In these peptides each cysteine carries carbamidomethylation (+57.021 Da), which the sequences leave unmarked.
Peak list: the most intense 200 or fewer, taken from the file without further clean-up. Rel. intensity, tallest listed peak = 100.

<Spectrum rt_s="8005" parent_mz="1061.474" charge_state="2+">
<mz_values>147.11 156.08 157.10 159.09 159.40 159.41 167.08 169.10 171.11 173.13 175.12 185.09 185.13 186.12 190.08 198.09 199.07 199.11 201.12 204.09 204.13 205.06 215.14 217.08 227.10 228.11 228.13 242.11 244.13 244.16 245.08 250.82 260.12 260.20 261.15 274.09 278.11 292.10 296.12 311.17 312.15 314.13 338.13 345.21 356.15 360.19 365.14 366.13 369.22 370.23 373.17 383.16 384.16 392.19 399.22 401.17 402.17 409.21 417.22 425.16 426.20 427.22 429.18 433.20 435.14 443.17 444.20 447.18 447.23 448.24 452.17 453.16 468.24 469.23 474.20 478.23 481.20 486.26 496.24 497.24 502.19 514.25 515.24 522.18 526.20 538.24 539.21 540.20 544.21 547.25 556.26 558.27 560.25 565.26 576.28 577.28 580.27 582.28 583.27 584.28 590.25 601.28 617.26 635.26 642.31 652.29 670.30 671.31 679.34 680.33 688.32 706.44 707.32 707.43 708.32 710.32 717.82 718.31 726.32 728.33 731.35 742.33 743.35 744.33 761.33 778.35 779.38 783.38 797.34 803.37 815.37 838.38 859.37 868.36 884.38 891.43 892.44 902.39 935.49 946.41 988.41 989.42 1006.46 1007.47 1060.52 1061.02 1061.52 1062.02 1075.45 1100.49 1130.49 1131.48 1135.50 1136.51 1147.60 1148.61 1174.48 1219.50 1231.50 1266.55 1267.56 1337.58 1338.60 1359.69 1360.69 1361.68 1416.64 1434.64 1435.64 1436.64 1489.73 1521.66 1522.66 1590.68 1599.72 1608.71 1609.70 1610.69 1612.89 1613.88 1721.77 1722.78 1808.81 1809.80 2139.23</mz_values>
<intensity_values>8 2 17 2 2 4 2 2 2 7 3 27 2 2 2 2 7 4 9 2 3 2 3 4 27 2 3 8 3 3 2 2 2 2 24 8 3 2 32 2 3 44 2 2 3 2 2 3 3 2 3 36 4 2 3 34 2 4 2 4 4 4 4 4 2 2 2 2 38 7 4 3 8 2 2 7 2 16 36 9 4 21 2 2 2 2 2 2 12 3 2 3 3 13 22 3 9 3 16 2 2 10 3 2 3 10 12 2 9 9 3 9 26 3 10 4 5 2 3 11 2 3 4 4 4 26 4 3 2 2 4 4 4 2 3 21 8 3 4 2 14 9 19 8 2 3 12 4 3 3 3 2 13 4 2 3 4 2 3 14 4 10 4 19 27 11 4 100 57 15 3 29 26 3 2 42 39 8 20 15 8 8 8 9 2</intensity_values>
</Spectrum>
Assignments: {"147.11": "y1", "204.13": "y2", "261.15": "y3", "447.23": "y4", "576.28": "y5", "707.32": "y6", "778.35": "y7", "891.43": "y8", "1006.46": "y9", "1135.50": "y10", "1266.55": "y11", "1337.58": "y12", "1434.64": "y13", "717.82": "y13^2", "1521.66": "y14", "761.33": "y14^2", "1608.71": "y15", "1721.77": "y16", "1808.81": "y17", "185.09": "b2", "314.13": "b3", "401.17": "b4", "514.25": "b5", "601.28": "b6", "688.32": "b7", "1231.50": "b12", "186.12": "y2-H2O", "244.13": "y3-NH3", "558.27": "y5-H2O", "1416.64": "y13-H2O", "1590.68": "y15-H2O", "167.08": "b2-H2O", "296.12": "b3-H2O", "383.16": "b4-H2O", "496.24": "b5-H2O", "583.27": "b6-H2O", "670.30": "b7-H2O", "838.38": "b9-H2O", "157.10": "a2", "373.17": "a4", "486.26": "a5", "169.10": "internal PA", "173.13": "internal SL-CO", "185.13": "internal LA", "199.07": "internal ES-H2O", "199.11": "internal PE-CO", "201.12": "internal SL", "217.08": "internal ES", "227.10": "internal PE", "245.08": "internal ED", "427.22": "internal PESL", "429.18": "internal PAME", "544.21": "internal PAMED", "159.09": "imm W", "228.11": "internal PE isotope", "384.16": "b4-H2O isotope", "402.17": "b4 isotope", "448.24": "y4 isotope", "497.24": "b5-H2O isotope", "577.28": "y5 isotope", "584.28": "b6-H2O isotope", "708.32": "y6 isotope", "892.44": "y8 isotope", "1136.51": "y10 isotope", "1267.56": "y11 isotope", "1338.60": "y12 isotope", "1435.64": "y13 isotope", "1436.64": "y13 2nd isotope", "1522.66": "y14 isotope", "1609.70": "y15 isotope", "1722.78": "y16 isotope", "1809.80": "y17 isotope"}
First choice: SPESLSSPAMEDLAMEWGGK
ID confidence: 0.99
Not ruled out: none close
Elemental formula: C90H140N22O33S2
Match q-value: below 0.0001
From protein: Microtubule-associated protein 1A (Map1a, Q9QYR6)
Protein's organism: Mus musculus
Precursor neutral mass: 2120.933 Da

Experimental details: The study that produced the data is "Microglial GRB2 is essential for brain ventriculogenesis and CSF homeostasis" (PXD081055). The sample was sourced from Mus musculus. The sample: material: whole brain; genotype: wild type (Grb2 fl/fl control). Digestion: trypsin. How were the spectra acquired? On Q Exactive Plus, using HCD.